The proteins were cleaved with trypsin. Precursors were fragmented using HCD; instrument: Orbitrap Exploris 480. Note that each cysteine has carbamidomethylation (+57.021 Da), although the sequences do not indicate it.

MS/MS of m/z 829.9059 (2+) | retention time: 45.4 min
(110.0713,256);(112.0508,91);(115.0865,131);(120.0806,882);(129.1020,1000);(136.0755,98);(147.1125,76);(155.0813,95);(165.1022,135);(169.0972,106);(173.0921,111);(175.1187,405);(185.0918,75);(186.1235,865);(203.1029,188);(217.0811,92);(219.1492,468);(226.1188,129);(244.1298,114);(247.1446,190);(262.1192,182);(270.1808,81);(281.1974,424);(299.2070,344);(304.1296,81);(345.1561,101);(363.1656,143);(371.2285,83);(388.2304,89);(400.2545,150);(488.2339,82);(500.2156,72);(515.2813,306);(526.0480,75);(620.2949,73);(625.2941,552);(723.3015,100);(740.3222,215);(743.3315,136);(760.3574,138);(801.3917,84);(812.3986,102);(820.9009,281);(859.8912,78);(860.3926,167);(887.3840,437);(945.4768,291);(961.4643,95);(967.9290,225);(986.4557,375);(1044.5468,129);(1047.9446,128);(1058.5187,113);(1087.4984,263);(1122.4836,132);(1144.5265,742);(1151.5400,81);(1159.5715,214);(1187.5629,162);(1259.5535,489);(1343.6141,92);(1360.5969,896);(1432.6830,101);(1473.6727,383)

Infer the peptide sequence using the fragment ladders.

The precursor, m/z 829.9059 with charge state 2+, has neutral mass 1657.797 Da.

y series, reading in from the C-terminus, initial value water plus a proton (19.018):
y1 175.1187: +156.1009 = R
y? 625.2941: +450.1754 = an unread stretch
y? 740.3222: +115.0281 = D
y? 887.3840: +147.0618 = F
y? 986.4557: +99.0717 = V
y? 1087.4984: +101.0427 = T
y? 1144.5265: +57.0281 = G
y? 1259.5535: +115.0270 = D
y? 1360.5969: +101.0434 = T
y? 1473.6727: +113.0758 = L/I
Step from the last y ion to MH+: 185.13 = perhaps G + K (order unknown)

b ladder (N-terminus first), start = proton (1.007):
b2 186.1235: +185.1162 = perhaps G + K (order unknown)
b3 299.2070: +113.0835 = L/I
b4 400.2545: +101.0475 = T
b5 515.2813: +115.0268 = D

That gives <gap 185.1162>LTDGTVFD<gap 450.1754>R; these steps do not settle the rest. Read L as L or I.

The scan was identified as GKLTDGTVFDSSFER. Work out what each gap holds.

185.1162 Da is GK, whose residues add up to 185.116.
450.1754 Da is SSFE, whose residues add up to 450.175.
Peptide mass: 1657.795 Da (calculated).

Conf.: 99%
Peak assignments: {"imm(F)": 120.0806, "b2-NH3": 169.0972, "y1": 175.1187, "b2": 186.1235, "internal TD": 217.0811, "internal VF-CO": 219.1492, "internal VF": 247.1446, "b3-H2O": 281.1974, "b3": 299.2070, "b4": 400.2545, "b5": 515.2813, "y5": 625.2941, "y6": 740.3222, "y14++": 801.3917, "precursor-H2O++": 820.9009, "y7": 887.3840, "y8": 986.4557, "y9": 1087.4984, "y10": 1144.5265, "y11": 1259.5535, "y12": 1360.5969, "y13": 1473.6727}